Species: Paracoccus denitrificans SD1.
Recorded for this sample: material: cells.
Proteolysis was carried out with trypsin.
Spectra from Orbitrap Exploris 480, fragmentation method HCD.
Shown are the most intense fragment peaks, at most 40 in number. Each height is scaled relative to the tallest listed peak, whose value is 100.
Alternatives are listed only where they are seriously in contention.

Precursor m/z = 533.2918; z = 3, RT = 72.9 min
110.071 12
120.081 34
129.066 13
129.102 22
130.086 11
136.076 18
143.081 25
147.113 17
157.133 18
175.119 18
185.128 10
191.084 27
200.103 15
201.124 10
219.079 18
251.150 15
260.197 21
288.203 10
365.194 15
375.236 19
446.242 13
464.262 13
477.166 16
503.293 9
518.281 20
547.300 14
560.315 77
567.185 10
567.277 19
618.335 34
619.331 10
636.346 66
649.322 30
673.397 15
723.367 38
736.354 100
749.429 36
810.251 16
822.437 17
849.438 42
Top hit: IHNVTALLSMEELK - 99%
Formula: C70H120N18O22S
Mass error: -0.6 ppm
Matched intensity: 60%
Bond coverage: 10 of 13
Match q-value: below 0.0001
Organism: Paracoccus denitrificans
Residues whose order the peaks leave open: I1-H2, T5-A6
Fragment matches: 110.07 [Imm-H] | 129.10 [y1-H2O] | 130.09 [y1-NH3] | 147.11 [y1] | 157.13 [AL-CO internal] | 185.13 [AL internal] | 191.08 [SM-CO internal] | 201.12 [VT internal] | 219.08 [SM internal] | 251.15 [b2] | 260.20 [y2] | 365.19 [b3] | 464.26 [b4] | 477.17 [SMEE internal] | 518.28 [y4] | 547.30 [b5-H2O] | 618.34 [b6-H2O] | 636.35 [b6] | 649.32 [y5] | 736.35 [y6] | 749.43 [b7] | 849.44 [y7]